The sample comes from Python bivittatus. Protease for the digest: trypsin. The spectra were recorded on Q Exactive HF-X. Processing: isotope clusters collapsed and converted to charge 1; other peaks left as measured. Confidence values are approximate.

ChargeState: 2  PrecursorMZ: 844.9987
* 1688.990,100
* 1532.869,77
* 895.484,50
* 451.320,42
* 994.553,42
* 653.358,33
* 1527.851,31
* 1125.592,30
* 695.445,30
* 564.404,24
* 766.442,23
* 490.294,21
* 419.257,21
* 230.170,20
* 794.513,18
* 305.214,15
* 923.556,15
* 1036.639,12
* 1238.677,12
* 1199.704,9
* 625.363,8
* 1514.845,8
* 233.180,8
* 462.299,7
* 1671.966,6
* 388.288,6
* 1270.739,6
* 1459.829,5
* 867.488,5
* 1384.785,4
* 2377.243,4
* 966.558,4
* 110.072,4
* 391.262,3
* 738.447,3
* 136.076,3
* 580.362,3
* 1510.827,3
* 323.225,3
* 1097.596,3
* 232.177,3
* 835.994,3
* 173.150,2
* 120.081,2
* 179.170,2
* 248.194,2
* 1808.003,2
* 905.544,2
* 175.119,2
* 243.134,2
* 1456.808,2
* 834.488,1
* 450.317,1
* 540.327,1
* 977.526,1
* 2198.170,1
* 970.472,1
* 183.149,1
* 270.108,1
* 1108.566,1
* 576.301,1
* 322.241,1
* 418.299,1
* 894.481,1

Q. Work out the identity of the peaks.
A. {"immonium Y": 136.076, "int LE": 243.134, "tag ion": 305.214, "a1": 391.262, "b1": 419.257, "y1": 451.320, "a2": 462.299, "b2": 490.294, "y2": 564.404, "a3": 625.363, "b3": 653.358, "y3": 695.445, "a4": 738.447, "b4": 766.442, "y4": 794.513, "parent-H2O²⁺": 835.994, "a5": 867.488, "b5": 895.484, "y5-H2O": 905.544, "y5": 923.556, "a6": 966.558, "b6-NH3": 977.526, "b6": 994.553, "y6": 1036.639, "a7": 1097.596, "b7-NH3": 1108.566, "b7": 1125.592, "y7": 1199.704, "b8": 1238.677, "y8": 1270.739, "parent": 1688.990}

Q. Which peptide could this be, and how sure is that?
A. (tmtpro)-NAYLEVMLK(tmtpro) - 99%

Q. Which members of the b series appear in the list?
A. b1, b2, b3, b4, b5, b6, b7 and b8.

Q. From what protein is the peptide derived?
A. Protein disulfide-isomerase A6 (PDIA6, A0A9F2MXG3), residues 321 to 329.

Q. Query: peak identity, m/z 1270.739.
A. m/z 1270.739 corresponds to y8, i.e. the last 8 residues (AYLEVMLK), charge 1+.